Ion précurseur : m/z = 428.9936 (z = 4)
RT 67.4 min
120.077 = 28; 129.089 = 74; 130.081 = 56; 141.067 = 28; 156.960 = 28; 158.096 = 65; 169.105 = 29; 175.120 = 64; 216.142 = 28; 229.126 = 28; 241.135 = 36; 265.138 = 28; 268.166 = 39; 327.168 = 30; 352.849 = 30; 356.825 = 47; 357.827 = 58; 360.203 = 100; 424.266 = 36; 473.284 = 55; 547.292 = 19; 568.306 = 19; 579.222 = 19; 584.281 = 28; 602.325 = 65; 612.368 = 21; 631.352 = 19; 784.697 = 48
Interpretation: LKSLLEGQLEELNAR 90%
Formula: C74H129N21O25; Mass error: -0.9 ppm; Intensity explained: 28%; Bonds covered: 4 of 14; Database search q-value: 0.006; Observed mass: 1711.945 Da; Residues the ladder does not order: L1-E10, N13-A14
Peaks accounted for: 175.120: y1 | 360.203: y3 | 473.284: y4 | 602.325: y5 | 229.126: y2-NH3

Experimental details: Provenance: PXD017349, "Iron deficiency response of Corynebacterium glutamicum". This one is from Corynebacterium glutamicum ATCC 13032. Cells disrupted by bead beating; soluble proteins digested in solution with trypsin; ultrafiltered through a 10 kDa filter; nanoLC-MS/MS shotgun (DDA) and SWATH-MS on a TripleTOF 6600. Sample conditions: strain: ATCC 13032; genotype: wild type; material: cells; medium: glucose minimal medium; time: late exponential phase; treatment: regular iron; dose: 36 µM iron. Protein digestion was performed with trypsin. Data were collected on TripleTOF 6600.